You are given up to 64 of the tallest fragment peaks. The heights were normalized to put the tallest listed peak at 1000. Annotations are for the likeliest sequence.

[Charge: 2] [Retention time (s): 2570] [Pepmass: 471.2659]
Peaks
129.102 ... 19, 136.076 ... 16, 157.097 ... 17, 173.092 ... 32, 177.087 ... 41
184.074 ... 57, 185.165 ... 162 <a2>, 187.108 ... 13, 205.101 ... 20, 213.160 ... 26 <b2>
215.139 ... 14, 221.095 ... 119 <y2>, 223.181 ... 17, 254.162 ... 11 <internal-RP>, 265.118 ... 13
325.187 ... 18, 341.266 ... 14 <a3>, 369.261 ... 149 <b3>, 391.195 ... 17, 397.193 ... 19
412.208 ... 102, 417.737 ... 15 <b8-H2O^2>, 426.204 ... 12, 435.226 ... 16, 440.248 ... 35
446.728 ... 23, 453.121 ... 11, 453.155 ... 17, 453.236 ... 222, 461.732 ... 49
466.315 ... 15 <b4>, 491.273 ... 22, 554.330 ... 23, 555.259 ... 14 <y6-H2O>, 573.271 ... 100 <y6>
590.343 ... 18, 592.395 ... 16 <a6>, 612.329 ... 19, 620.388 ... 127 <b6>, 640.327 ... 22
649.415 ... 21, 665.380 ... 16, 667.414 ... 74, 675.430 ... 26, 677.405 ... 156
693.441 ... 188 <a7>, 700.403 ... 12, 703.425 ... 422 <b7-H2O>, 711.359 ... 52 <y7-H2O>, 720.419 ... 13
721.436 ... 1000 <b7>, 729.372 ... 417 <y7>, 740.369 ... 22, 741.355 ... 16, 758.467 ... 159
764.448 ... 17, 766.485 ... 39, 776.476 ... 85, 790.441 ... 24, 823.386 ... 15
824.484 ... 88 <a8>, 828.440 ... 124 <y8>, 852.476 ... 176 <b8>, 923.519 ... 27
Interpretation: LVRPPGTMA, 99%
Intensity explained: 67%; Bond coverage: 7 of 8; Protein: Cadherin-related family member 5 (CDHR5, Q9HBB8); Observed mass: 940.517 Da; Stretches of unproven order: P5-G6

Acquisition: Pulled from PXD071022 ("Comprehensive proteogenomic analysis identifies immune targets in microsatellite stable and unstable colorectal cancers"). The sample comes from Homo sapiens. The sample: material: primary tumor tissue (large intestine); clinical group: mucinous adenocarcinoma; extract: HLA class I peptides (W6/32 immunoprecipitation). Protease treatment was omitted before the peptides were measured. The data come from Orbitrap Ascend.